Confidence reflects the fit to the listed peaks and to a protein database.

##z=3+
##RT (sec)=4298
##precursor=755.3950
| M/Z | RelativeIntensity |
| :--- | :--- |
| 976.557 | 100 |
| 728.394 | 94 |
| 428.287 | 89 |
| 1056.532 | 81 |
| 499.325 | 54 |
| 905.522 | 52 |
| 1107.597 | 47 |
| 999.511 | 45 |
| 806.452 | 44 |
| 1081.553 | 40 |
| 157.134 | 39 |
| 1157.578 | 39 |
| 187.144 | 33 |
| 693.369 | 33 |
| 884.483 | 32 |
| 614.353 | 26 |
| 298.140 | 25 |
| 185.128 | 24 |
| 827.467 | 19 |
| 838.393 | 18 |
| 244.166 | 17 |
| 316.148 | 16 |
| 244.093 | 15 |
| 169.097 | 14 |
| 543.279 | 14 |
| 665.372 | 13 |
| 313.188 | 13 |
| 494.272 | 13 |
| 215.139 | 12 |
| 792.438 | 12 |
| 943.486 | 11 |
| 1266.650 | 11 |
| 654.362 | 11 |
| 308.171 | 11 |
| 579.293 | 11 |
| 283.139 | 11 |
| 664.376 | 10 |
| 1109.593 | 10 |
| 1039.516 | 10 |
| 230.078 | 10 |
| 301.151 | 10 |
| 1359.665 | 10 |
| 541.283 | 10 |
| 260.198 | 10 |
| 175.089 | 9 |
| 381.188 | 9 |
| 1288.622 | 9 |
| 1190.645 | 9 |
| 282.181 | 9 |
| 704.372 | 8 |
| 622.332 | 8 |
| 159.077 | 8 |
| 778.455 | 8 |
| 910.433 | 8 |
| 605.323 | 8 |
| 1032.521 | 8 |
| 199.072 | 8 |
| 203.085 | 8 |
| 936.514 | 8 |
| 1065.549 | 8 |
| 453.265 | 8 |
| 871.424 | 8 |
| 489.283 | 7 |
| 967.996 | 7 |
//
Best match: ALQSVGHIVAMTGDGVNDAPALK [99%]
Calculated mass: 2263.1631 Da | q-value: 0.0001 | Order not shown by the fragments: A1-L2, S4-H7, P20-A21, L22-K23
Ion assignments:
- a2, 157.134
- internal-TG, 159.077
- internal-AP, 169.097
- internal-AM-CO, 175.089
- b2, 185.128
- internal-AM, 203.085
- internal-ND, 230.078
- y2, 260.198
- internal-PAL, 282.181
- internal-GHI, 308.171
- b3, 313.188
- internal-SVGH, 381.188
- y4, 428.287
- b9 2+, 453.265
- y5, 499.325
- y12 2+, 579.293
- y6, 614.353
- a7, 665.372
- b7, 693.369
- y7, 728.394
- a8, 778.455
- b8, 806.452
- y8, 827.467
- y9, 884.483
- b9, 905.522
- b19-NH3 2+, 910.433
- b10, 976.557
- y10, 999.511
- y11-NH3, 1039.516
- y11, 1056.532
- b11, 1107.597
- y12, 1157.578
- b12-H2O, 1190.645
- y13, 1288.622
- y14, 1359.665

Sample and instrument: Species sampled: Methylocystis hydrogenophila. The sample: strain: SC2; material: cells. Protein digestion was performed with trypsin. Measurements were performed with Q Exactive as the instrument.